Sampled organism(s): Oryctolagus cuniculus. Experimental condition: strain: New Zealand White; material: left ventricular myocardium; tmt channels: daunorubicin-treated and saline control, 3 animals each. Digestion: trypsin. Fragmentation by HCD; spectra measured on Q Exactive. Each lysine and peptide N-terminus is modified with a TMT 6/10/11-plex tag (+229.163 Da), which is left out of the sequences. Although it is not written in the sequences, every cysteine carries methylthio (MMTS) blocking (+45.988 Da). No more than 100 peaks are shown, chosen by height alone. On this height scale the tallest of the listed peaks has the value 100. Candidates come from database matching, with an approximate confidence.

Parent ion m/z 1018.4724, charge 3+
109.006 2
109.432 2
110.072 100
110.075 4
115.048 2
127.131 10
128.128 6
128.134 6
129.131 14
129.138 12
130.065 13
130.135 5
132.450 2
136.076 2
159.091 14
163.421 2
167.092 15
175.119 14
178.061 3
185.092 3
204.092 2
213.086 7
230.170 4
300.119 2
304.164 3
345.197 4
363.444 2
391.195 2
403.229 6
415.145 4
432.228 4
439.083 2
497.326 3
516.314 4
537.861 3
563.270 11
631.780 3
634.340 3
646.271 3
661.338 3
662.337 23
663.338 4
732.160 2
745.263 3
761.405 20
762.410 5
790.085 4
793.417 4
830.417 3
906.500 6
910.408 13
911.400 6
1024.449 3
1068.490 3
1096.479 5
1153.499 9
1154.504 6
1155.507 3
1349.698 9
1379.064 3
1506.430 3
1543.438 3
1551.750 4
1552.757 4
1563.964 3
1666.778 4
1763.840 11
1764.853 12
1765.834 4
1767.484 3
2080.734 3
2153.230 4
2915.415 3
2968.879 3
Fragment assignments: 110.072 is imm. H, 127.131 is tag reporter, 128.128 is tag reporter, 128.134 is tag reporter, 129.131 is tag reporter, 129.138 is tag reporter, 130.135 is tag reporter, 136.076 is imm. Y, 159.091 is imm. W, 175.119 is y1, 185.092 is internal PD-CO, 213.086 is internal PD, 230.170 is cleaved tag, 300.119 is internal PDS, 304.164 is y2, 345.197 is b1, 391.195 is internal INY, 403.229 is y3, 415.145 is internal PDSD, 432.228 is b2, 516.314 is y4, 563.270 is b3, 634.340 is a4, 662.337 is b4, 663.338 is b4 isotope, 761.405 is b5, 762.410 is b5 isotope, 793.417 is y6, 906.500 is y7, 910.408 is b6, 1068.490 is a7, 1096.479 is b7, 1153.499 is b8, 1154.504 is b8 isotope, 1155.507 is b8 2nd isotope, 1349.698 is y12, 1551.750 is y14, 1552.757 is y14 isotope, 1666.778 is y15, 1763.840 is y16, 1764.853 is y16 isotope
Sequences that fit:
  DSMVVCWGHPDSDGGSEIINYIVER 99%
PTMs: only the fixed ones | Chemical formula: C128[13C]4H202N33[15N]O43S3 | Monoisotopic mass: 3052.3932 Da | Precursor error: +0.7 ppm | Bond coverage: 18 of 24 | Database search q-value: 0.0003 | From protein: Titin (Q28733) | Residues: 3601-3625 | Protein's organism: Oryctolagus cuniculus | Neutral mass: 3052.395 Da | Order taken from the database: S12-D13, G14-I18, N20-Y21